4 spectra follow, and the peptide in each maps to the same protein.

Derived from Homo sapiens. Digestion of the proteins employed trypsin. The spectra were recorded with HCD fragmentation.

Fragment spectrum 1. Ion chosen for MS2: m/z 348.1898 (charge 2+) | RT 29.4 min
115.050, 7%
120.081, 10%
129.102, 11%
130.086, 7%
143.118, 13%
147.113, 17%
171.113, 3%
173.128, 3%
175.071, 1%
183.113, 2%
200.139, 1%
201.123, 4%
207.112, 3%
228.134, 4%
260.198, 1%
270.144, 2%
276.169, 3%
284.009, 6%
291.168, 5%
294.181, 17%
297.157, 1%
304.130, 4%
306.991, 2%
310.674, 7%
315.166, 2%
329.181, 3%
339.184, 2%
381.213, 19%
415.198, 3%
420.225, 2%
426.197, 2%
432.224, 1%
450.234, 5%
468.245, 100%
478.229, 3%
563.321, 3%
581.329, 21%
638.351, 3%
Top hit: GGLSSFK
Conf.: 99%
Fragment assignments: {"115.050": "b2", "120.081": "immonium F", "129.102": "y1-H2O", "130.086": "y1-NH3", "143.118": "GL-CO internal", "147.113": "y1", "171.113": "GL internal", "173.128": "LS-CO internal", "175.071": "SS internal", "183.113": "LS-H2O internal", "200.139": "a3", "201.123": "LS internal", "228.134": "b3", "276.169": "y2-H2O", "291.168": "y5++", "294.181": "y2", "297.157": "b4-H2O", "310.674": "y6-H2O++", "315.166": "b4", "339.184": "precursor-H2O++", "381.213": "y3", "450.234": "y4-H2O", "468.245": "y4", "563.321": "y5-H2O", "581.329": "y5", "638.351": "y6"}

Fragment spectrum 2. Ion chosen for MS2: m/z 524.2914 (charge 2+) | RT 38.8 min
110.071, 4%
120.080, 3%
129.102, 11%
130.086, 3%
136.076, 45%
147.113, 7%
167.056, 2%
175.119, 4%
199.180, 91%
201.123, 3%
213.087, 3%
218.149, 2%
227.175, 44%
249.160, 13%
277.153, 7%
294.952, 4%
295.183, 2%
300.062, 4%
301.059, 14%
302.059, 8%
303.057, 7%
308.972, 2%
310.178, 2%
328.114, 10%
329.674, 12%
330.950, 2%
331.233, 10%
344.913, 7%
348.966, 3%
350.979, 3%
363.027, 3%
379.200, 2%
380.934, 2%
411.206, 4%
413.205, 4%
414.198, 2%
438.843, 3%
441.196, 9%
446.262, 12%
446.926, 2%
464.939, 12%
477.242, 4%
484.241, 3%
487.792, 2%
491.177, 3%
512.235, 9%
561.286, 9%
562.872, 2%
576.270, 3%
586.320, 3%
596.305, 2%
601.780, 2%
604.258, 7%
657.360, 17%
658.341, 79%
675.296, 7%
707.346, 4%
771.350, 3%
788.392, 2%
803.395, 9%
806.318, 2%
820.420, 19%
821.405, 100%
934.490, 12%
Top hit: IIYPN(+0.98)DLAK
Conf.: 99%
Fragment assignments: {"129.102": "y1-H2O", "130.086": "y1-NH3", "136.076": "immonium Y", "147.113": "y1", "199.180": "a2", "201.123": "y2-NH3", "213.087": "PN(+0.98) internal", "218.149": "y2", "227.175": "b2", "249.160": "IY-CO internal", "277.153": "IY internal", "328.114": "PN(+0.98)D internal", "329.674": "y6++", "331.233": "y3", "411.206": "y7++", "441.196": "PN(+0.98)DL internal", "446.262": "y4", "491.177": "YPN(+0.98)D internal", "512.235": "PN(+0.98)DLA internal", "561.286": "y5", "658.341": "y6", "803.395": "y7-H2O", "821.405": "y7", "934.490": "y8"}

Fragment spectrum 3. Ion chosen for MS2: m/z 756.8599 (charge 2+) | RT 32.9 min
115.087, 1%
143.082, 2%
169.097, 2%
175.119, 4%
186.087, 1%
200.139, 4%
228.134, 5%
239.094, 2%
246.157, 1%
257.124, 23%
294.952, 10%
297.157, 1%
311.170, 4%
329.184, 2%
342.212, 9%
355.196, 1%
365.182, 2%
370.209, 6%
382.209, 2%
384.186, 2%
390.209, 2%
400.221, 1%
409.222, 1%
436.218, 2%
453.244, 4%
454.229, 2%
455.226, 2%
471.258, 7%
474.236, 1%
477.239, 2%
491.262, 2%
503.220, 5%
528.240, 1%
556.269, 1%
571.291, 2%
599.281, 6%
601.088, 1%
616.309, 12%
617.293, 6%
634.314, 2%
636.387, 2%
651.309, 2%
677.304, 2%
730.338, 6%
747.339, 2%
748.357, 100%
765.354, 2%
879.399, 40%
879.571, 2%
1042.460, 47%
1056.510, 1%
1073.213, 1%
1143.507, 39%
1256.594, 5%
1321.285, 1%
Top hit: AANLTYMPSSSGSAR
Conf.: 99%
Fragment assignments: {"115.087": "a2", "143.082": "b2", "175.119": "y1", "186.087": "AN internal", "200.139": "NL-CO internal", "228.134": "NL internal", "246.157": "y2", "257.124": "b3", "311.170": "NLT-H2O internal", "329.184": "NLT internal", "342.212": "a4", "370.209": "b4", "390.209": "y4", "400.221": "ANLT internal", "453.244": "b5-H2O", "454.229": "b5-NH3", "471.258": "b5", "477.239": "y5", "616.309": "b6-H2O", "617.293": "b6-NH3", "634.314": "b6", "651.309": "y7", "677.304": "y13-NH3++", "730.338": "y8-H2O", "747.339": "b7-H2O", "748.357": "y8", "765.354": "b7", "879.399": "y9", "1042.460": "y10", "1143.507": "y11", "1256.594": "y12"}

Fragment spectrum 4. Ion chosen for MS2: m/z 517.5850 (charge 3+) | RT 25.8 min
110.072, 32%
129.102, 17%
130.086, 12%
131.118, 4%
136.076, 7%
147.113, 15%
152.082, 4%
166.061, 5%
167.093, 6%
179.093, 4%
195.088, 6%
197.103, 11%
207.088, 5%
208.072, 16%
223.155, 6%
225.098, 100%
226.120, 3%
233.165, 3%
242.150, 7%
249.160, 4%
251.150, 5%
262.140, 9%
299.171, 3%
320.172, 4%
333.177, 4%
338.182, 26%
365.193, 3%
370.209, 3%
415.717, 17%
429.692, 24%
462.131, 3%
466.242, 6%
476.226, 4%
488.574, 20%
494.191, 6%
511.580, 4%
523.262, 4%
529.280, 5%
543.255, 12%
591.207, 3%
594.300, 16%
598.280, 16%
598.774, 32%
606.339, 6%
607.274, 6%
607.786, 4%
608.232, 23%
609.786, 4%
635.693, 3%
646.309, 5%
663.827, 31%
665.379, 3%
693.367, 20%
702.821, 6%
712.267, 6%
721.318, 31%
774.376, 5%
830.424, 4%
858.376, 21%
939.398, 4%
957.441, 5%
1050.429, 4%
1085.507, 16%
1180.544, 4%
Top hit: SHIQGAVHIN(+0.98)C(+57.02)ADK
Conf.: 99%
Fragment assignments: {"110.072": "immonium H", "129.102": "y1-H2O", "130.086": "y1-NH3", "147.113": "y1", "167.093": "y3++", "197.103": "a2", "207.088": "b2-H2O", "223.155": "HI-CO internal", "225.098": "b2", "242.150": "IQ internal", "251.150": "HI internal", "262.140": "y2", "299.171": "IQG internal", "320.172": "b3-H2O", "333.177": "y3", "338.182": "b3", "365.193": "GAVH internal", "370.209": "IQGA internal", "415.717": "b8++", "429.692": "y7++", "462.131": "N(+0.98)C(+57.02)AD internal", "466.242": "b4", "488.574": "y13+++", "511.580": "precursor-H2O+++", "523.262": "b5", "543.255": "y10++", "591.207": "y5-NH3", "594.300": "b6", "598.280": "y11-H2O++", "598.774": "y11-NH3++", "608.232": "y5", "609.786": "b11++", "663.827": "y12++", "693.367": "b7", "702.821": "b13++", "721.318": "y6", "830.424": "b8", "858.376": "y7", "957.441": "y8", "1085.507": "y10"}

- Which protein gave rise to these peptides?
  Dual specificity protein phosphatase 10 (DUSP10, Q9Y6W6).

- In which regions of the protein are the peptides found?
  AANLTYMPSSSGSAR (55-69), IIYPNDLAK (149-157), SHIQGAVHINCADK (186-199), GGLSSFK (271-277).

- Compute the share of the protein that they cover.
  Together they cover 45 out of 482 residues (9%).